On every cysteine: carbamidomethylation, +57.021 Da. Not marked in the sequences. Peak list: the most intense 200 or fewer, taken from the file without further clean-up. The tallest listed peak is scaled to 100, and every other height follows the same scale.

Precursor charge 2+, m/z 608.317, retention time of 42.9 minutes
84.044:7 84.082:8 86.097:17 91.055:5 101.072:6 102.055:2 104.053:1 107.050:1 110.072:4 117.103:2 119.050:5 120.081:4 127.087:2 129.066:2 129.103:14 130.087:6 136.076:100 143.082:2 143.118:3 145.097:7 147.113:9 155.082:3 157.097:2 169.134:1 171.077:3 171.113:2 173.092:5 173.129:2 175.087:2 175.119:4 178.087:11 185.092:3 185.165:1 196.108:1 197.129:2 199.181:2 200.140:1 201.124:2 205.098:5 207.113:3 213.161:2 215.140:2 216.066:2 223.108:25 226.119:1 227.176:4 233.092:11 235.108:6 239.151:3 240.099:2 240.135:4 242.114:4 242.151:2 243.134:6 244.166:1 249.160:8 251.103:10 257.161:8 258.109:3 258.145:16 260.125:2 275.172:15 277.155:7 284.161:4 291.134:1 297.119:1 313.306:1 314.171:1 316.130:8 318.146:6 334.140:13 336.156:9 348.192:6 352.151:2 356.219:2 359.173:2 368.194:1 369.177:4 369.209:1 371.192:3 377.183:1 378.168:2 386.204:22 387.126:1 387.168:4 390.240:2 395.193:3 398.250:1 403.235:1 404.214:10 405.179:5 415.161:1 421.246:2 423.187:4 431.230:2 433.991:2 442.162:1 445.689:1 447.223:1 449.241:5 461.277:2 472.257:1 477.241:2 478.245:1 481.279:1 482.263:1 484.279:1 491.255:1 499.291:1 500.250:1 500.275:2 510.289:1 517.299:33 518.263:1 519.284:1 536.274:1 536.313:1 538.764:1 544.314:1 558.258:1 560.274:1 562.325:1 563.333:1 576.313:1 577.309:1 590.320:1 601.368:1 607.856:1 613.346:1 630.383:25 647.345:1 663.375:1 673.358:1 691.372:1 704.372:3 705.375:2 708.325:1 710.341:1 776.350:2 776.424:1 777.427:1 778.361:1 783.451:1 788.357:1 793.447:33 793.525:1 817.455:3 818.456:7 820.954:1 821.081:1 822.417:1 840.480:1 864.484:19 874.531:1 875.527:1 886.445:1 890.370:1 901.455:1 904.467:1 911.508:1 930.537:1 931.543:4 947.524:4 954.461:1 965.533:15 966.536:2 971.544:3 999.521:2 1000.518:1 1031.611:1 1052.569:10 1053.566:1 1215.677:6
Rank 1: YSTAYILEQK
Certainty: 0.99
Modified residues: none
Intensity explained: 74%
Bonds covered: 9 of 9
Source protein: Aminopeptidase P family protein (FUT82_13130, A0A0B7GR24)
Residues: 153-162
Precursor neutral mass: 1214.619 Da
Matched peaks:
| m/z | ion |
|---|---|
| 147.11 | y1 +K |
| 275.17 | y2 +Q |
| 404.21 | y3 +E |
| 517.30 | y4 +L |
| 630.38 | y5 +I |
| 793.45 | y6 +Y |
| 864.48 | y7 +A |
| 965.53 | y8 +T |
| 1052.57 | y9 +S |
| 251.10 | b2 +YS |
| 352.15 | b3 +T |
| 423.19 | b4 +A |
| 129.10 | y1-H2O |
| 130.09 | y1-NH3 |
| 257.16 | y2-H2O |
| 258.15 | y2-NH3 |
| 386.20 | y3-H2O |
| 499.29 | y4-H2O |
| 500.28 | y4-NH3 |
| 776.42 | y6-NH3 |
| 947.52 | y8-H2O |
| 233.09 | b2-H2O |
| 334.14 | b3-H2O |
| 405.18 | b4-H2O |
| 223.11 | a2 |
| 395.19 | a4 |
| 145.10 | int. TA-CO |
| 155.08 | int. TA-H2O |
| 173.09 | int. TA |
| 199.18 | int. IL-CO |
| 207.11 | int. AY-CO |
| 215.14 | int. LE-CO |
| 227.18 | int. IL |
| 235.11 | int. AY |
| 240.10 | int. EQ-H2O |
| 242.11 | int. STA-H2O |
| 243.13 | int. LE |
| 249.16 | int. YI-CO |
| 258.11 | int. EQ |
| 260.13 | int. STA |
| 277.16 | int. YI |
| 318.15 | int. TAY-H2O |
| 336.16 | int. TAY |
| 348.19 | int. AYI |
| 356.22 | int. ILE |
| 371.19 | int. LEQ |
| 390.24 | int. YIL |
| 449.24 | int. TAYI |
| 461.28 | int. AYIL |
| 484.28 | int. ILEQ |
| 519.28 | int. YILE |
| 84.04 | imm. E-H2O |
| 84.08 | imm. K-NH3 |
| 86.10 | imm. L/I |
| 101.07 | imm. Q |
| 102.06 | imm. E |
| 136.08 | imm. Y |
| 777.43 | y6-NH3 13C |
| 966.54 | y8 13C |
| 1053.57 | y9 13C |

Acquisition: The sample: organism: Treponema phagedenis; material: cell pellet. Digested with trypsin. Mass spectrometer: Q Exactive.